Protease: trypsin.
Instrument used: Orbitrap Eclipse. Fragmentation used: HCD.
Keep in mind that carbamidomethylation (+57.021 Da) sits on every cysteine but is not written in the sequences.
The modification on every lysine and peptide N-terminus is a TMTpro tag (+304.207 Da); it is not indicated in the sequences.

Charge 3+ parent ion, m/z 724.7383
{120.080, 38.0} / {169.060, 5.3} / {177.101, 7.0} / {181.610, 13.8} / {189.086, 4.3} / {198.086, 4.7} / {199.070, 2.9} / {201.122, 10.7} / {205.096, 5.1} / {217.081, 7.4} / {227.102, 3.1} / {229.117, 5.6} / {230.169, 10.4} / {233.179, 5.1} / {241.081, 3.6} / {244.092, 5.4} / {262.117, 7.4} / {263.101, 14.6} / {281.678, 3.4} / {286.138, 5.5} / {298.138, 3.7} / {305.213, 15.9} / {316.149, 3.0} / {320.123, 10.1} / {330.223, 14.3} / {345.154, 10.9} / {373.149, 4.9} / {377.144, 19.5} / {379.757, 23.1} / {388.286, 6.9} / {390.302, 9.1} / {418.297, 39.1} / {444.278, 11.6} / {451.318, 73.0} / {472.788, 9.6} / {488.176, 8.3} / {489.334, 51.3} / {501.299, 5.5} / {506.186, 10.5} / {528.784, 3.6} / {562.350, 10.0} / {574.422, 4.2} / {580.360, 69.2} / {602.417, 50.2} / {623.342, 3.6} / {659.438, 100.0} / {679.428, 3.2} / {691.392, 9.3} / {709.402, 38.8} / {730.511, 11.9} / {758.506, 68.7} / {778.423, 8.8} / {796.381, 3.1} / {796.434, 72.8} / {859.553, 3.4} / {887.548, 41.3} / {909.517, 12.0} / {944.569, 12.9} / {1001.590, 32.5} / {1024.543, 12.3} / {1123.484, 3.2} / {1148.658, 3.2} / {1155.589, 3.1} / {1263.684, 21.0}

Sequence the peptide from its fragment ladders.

The uncharged mass of the precursor at m/z 724.7383 (3+) is 2171.193 Da.

y series (read from the C-terminus; start 19.018, water plus a proton):
y1 451.318: +432.300 = K(+304.21)
y2 580.360: +129.042 = E
y3 709.402: +129.042 = E
y4 796.434: +87.032 = S
y5 909.517: +113.083 = L/I
y6 1024.543: +115.026 = D
Last y ion to MH+: 1147.66 = a gap (residues unknown)

b series, N-terminal end first, starting from the mass of a proton (1.007):
b1 418.297: +417.290 = L/I with the terminal +304.21
b2 489.334: +71.037 = A
b3 602.417: +113.083 = L/I
b4 659.438: +57.021 = G
b5 758.506: +99.068 = V
b6 887.548: +129.042 = E
b7 944.569: +57.021 = G
b8 1001.590: +57.021 = G
b9 1148.658: +147.068 = F
b10 1263.684: +115.026 = D

Record: peptide LAIGVEGGFDLSEEK, matched; mass 2171.197 Da, calculated. These steps cannot tell L from I.

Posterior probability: 0.99
Peak assignments:
- F immonium, 120.08
- internal GF-CO, 177.10
- internal SE-CO, 189.09
- internal SE-H2O, 199.07
- internal LS, 201.12
- internal GF, 205.10
- internal SE, 217.08
- internal VE, 229.12
- internal EGG, 244.09
- internal GGF, 262.12
- internal FD, 263.10
- y2-H2O 2+, 281.68
- internal GVE, 286.14
- internal DLS-H2O, 298.14
- whole tag, 305.21
- internal DLS, 316.15
- internal GFD, 320.12
- internal GGFD, 377.14
- a1, 390.30
- b1, 418.30
- y1, 451.32
- b2, 489.33
- y2-H2O, 562.35
- a3, 574.42
- y2, 580.36
- b3, 602.42
- b4, 659.44
- y3-H2O, 691.39
- y3, 709.40
- a5, 730.51
- b5, 758.51
- y4-H2O, 778.42
- y4, 796.43
- a6, 859.55
- b6, 887.55
- y5, 909.52
- b7, 944.57
- b8, 1001.59
- y6, 1024.54
- b9, 1148.66
- b10, 1263.68